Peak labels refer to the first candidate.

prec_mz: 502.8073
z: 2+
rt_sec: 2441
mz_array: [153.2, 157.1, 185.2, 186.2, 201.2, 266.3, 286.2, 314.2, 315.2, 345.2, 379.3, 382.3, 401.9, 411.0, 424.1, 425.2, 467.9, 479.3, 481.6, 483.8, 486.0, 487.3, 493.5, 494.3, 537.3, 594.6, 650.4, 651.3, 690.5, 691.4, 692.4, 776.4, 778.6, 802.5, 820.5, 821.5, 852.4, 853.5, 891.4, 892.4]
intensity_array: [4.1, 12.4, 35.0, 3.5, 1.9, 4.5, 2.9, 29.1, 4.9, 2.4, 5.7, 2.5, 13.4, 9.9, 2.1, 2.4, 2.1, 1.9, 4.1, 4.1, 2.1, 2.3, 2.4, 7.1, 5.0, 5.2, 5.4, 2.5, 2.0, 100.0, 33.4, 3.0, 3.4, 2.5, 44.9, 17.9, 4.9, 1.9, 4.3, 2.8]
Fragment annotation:
* 153.2 = y1 +K[Label:13C(6)]
* 266.3 = y2 +L
* 379.3 = y3 +L
* 691.4 = y6 +PSQ
* 820.5 = y7 +E
* 411.0 = y7++
* 891.4 = y8 +A
* 185.2 = b2 +LA
* 314.2 = b3 +E
* 852.4 = b8
* 802.5 = y7-H2O
* 401.9 = y7-H2O++
* 157.1 = a2
* 286.2 = a3
* 692.4 = y6 isotope
* 821.5 = y7 isotope
* 853.5 = b8 isotope
* 892.4 = y8 isotope
Leading candidate: LAEPSQLLK[Label:13C(6)]
Reliability: 0.99
Calculated monoisotopic mass: 1003.6009 Da
Matched intensity: 82%
Residues whose order the peaks leave open: P4-Q6

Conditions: The analysed material came from Mus musculus. The sample: treatment: pulsed SILAC heavy lysine diet. Proteins were cut into peptides with trypsin. Fragmentation technique: CID. Fragment m/z values are accurate only to about 0.5.